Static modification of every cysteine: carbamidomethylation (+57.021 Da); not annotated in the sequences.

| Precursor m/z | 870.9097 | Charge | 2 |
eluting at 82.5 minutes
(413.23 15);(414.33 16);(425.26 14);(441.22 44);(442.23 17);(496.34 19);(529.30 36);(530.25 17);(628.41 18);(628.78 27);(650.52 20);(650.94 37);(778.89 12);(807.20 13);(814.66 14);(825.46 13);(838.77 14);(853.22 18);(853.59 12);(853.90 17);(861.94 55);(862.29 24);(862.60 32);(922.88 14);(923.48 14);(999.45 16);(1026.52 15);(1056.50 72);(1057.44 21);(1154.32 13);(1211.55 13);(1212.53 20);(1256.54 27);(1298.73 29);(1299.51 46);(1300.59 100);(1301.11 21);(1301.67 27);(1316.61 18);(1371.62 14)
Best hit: ALANDTVGTMEAAAYSR, strong
Precursor mass error: -5.7 ppm; Intensity explained: 39%; Backbone bonds with an ion: 7 of 16; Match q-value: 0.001; Measured neutral mass: 1739.805 Da
Marked peaks: {"425.26": "y3", "496.34": "y4", "628.78": "y12^2", "778.89": "y15^2", "825.46": "b9-H2O", "861.94": "parent-H2O^2", "999.45": "y9", "1056.50": "y10", "1057.44": "y10 13C", "1256.54": "y12", "1298.73": "b14-H2O", "1299.51": "b14-NH3", "1316.61": "b14", "1371.62": "y13"}

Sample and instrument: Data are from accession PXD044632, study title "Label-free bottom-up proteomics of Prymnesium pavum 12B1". Sample from Prymnesium parvum. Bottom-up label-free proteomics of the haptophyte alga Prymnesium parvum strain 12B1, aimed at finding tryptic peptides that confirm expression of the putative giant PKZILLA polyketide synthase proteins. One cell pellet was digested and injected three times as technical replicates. Sample conditions: strain: 12B1; material: lyophilized cell pellet; extract: tryptic peptides (urea/SDS lysate). The protein sample was treated with trypsin for digestion. Acquisition: CID on Orbitrap Fusion. MS2 resolution: low (0.5 m/z tolerance).